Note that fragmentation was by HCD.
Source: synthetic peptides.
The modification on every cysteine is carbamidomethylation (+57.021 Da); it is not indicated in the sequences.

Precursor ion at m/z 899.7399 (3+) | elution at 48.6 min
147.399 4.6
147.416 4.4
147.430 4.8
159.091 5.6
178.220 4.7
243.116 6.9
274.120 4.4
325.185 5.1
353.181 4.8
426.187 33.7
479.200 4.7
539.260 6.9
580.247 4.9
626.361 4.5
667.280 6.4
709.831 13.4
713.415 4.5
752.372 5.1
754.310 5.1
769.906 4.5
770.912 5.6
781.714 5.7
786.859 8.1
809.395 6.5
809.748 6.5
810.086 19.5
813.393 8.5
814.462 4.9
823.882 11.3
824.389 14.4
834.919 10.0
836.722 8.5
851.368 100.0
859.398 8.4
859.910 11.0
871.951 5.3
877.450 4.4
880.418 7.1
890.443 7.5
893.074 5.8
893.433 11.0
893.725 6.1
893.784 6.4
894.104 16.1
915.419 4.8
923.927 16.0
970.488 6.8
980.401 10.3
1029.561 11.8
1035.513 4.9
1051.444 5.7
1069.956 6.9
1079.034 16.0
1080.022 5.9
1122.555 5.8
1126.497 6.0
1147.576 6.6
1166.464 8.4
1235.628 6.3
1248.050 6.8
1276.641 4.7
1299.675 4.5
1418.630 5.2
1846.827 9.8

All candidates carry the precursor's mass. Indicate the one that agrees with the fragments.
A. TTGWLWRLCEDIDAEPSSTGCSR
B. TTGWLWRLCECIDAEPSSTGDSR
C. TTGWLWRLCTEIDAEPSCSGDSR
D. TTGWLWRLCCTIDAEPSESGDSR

Candidate A.

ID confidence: 99%
Fragment assignments: 479.200: y4, 580.247: y5, 667.280: y6, 754.310: y7, 851.368: y8, 426.187: y8^2, 980.401: y9, 1051.444: y10, 1166.464: y11, 1069.956: y18^2, 1126.497: y19^2, 1248.050: y21^2, 1418.630: b11, 709.831: b11^2, 823.882: b13^2, 859.398: b14^2, 1846.827: b15, 923.927: b15^2, 915.419: b15-17^2, 893.725: prec-18^3, 274.120: int. LC, 159.091: Imm-W, 824.389: b13^2 iso1